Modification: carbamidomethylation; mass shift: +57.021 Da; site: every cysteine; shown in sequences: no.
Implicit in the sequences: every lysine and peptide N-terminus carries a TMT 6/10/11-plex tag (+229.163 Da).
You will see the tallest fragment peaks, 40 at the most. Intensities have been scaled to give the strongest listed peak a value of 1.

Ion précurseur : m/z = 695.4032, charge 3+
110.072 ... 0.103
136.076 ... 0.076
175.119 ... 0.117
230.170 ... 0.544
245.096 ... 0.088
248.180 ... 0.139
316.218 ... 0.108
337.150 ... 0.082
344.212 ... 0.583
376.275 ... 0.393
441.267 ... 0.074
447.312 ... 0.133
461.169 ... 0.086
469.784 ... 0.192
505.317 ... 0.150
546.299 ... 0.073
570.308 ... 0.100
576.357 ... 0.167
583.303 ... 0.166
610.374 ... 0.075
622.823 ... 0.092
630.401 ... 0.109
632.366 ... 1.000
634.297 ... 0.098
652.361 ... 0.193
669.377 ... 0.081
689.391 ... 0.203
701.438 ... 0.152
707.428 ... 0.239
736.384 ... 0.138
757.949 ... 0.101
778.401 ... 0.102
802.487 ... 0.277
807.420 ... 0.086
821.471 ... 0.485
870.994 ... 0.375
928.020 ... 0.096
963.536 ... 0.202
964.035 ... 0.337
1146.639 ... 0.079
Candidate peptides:
#1 NPEVIRPIDNPYAK [99%]
Modified residues: only the fixed ones
Elemental formula: C89[13C]8H156N22[15N]2O26
Calculated monoisotopic mass: 2083.1832 Da
Precursor error: +2.2 ppm
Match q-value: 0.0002
Taxon: Oceanidesulfovibrio marinus
Measured neutral mass: 2083.188 Da
Order not shown by the fragments: I5-R6, P7-D9
Labelled peaks: 376.28 y1, 447.31 y2, 610.37 y3, 707.43 y4, 821.47 y5, 1146.64 y8, 757.95 y11^2, 870.99 y13^2, 344.21 b1, 441.27 b2, 570.31 b3, 669.38 b4, 469.78 b6^2, 632.37 b9^2, 689.39 b10^2, 316.22 a1, 136.08 immonium Y, 230.17 cleaved tag

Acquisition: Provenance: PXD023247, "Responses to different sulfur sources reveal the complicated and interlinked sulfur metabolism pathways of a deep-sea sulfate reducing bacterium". Derived from Oceanidesulfovibrio marinus. Recorded for this sample: run type: fraction series; strain: CS1; material: cells. Protease for the digest: trypsin. Instrument: Q Exactive Plus (fragmentation by HCD).